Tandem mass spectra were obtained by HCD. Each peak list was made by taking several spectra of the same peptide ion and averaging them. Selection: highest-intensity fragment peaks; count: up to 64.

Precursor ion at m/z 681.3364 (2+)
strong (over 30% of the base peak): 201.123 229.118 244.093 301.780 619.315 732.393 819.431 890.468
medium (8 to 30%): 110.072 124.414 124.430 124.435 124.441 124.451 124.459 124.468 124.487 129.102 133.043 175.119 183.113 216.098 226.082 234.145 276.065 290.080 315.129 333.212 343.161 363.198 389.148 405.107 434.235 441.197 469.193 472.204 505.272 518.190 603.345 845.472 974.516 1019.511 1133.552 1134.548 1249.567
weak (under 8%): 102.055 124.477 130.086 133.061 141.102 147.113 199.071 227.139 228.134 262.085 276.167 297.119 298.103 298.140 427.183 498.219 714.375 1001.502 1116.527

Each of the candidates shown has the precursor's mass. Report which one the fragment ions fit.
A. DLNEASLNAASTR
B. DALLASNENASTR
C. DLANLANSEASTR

DLNEASLNAASTR, labeled A. Count of matched b and y ions: 14 for A, 4 for B and 6 for C.

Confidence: 99%
Fragment matches: 102.055 [imm(E)] | 175.119 [y1] | 201.123 [a2] | 216.098 [internal NE-CO] | 226.082 [internal NE-H2O] | 228.134 [internal LN] | 229.118 [b2] | 244.093 [internal NE] | 276.167 [y2] | 297.119 [internal NEA-H2O] | 315.129 [internal NEA] | 343.161 [b3] | 363.198 [y3] | 434.235 [y4] | 472.204 [b4] | 505.272 [y5] | 619.315 [y6] | 732.393 [y7] | 819.431 [y8] | 890.468 [y9] | 1001.502 [y10-H2O] | 1019.511 [y10] | 1116.527 [y11-NH3] | 1133.552 [y11] | 1134.548 [y11 M+1]